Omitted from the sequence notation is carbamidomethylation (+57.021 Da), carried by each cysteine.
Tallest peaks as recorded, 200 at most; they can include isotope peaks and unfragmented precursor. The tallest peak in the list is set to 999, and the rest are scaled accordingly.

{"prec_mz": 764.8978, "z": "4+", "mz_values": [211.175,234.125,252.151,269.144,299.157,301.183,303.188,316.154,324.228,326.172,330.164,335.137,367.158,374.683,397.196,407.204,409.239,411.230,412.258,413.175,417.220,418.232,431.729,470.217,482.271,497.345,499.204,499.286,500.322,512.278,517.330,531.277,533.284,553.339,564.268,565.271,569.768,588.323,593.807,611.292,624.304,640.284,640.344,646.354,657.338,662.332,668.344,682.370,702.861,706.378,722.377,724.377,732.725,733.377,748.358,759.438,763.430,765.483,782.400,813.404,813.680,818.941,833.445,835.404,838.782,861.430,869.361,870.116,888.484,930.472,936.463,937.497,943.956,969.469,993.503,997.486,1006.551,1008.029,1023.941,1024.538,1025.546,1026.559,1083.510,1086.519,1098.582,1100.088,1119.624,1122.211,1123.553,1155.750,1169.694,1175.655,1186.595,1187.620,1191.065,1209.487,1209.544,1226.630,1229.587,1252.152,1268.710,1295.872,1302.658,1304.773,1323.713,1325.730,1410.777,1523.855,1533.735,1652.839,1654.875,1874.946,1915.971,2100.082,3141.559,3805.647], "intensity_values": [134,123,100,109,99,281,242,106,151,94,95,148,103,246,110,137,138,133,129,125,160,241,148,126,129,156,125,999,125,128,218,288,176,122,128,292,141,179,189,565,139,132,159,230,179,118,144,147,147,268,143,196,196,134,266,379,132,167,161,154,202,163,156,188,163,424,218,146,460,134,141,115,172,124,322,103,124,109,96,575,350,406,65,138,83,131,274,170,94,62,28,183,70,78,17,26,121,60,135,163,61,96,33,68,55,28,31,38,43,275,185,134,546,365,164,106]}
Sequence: LHSLHCIPLDFAELSNAIHELFPTGPK, probability 90%
Modified residues: only the fixed ones; Elemental formula: C140H214N36O39S; Intensity explained: 27%; Cleavages seen: 13 of 26; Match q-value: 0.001; From protein: Tripartite motif-containing protein 42 (Trim42, Q9D2H5); Location: 469-495; Protein's organism: Mus musculus
Fragment matches:
- y3, 301.183
- internal IPL, 324.228
- internal PLD, 326.172
- internal ELS, 330.164
- b6²⁺, 374.683
- y5, 499.286
- b5, 588.323
- b10²⁺, 593.807
- y6, 646.354
- b12²⁺, 702.861
- y20³⁺, 732.725
- b6, 748.358
- y7, 759.438
- a7, 833.445
- b7, 861.430
- y8, 888.484
- y18²⁺, 993.503
- y20²⁺, 1098.582
- b10, 1186.595
- y22-NH3²⁺, 1226.630
- y12, 1323.713
- b13, 1533.735
- y15, 1652.839

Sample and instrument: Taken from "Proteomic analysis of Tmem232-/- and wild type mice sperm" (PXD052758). Source organism: Mus musculus. The peptides come from proteins digested with trypsin. The instrument used was timsTOF Pro. Multiply charged fragments may be listed at their singly charged m/z, since the data were charge-deconvoluted.